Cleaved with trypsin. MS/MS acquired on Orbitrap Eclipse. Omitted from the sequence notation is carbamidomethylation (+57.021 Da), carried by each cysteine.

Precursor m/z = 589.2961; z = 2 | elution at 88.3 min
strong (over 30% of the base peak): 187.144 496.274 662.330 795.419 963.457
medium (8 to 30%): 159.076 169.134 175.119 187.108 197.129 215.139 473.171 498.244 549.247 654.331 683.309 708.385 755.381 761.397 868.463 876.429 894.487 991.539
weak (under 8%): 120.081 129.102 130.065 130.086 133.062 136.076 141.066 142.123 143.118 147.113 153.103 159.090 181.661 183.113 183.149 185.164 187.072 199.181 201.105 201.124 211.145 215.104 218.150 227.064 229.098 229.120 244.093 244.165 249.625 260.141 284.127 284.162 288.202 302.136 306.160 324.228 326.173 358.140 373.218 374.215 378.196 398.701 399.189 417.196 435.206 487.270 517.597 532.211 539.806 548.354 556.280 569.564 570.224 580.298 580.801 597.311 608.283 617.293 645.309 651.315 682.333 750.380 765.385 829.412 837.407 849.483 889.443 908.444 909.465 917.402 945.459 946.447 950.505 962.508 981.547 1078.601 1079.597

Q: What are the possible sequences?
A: TLSDVLNEMR
ID confidence: almost certain, 99%

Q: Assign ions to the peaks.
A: 175.12: y1; 183.11: internal-LS-18; 187.14: a2; 197.13: b2-18; 201.12: internal-LS; 215.14: b2; 244.09: internal-NE; 284.16: b3-18; 302.14: internal-SDV; 306.16: y2; 399.19: b4-18; 417.20: b4; 435.21: y3; 549.25: y4; 580.30: precursor-18(2+); 580.80: precursor-18(2+) 13C; 645.31: y5-17; 662.33: y5; 761.40: y6; 876.43: y7; 963.46: y8
Likely interfering peptide: DVPMEDPILTGVAHDR (3+), giving 215.10: b2; 498.24: y4; 597.31: y5; 654.33: y6; 755.38: y7; 868.46: y8; 981.55: y9; 1078.60: y10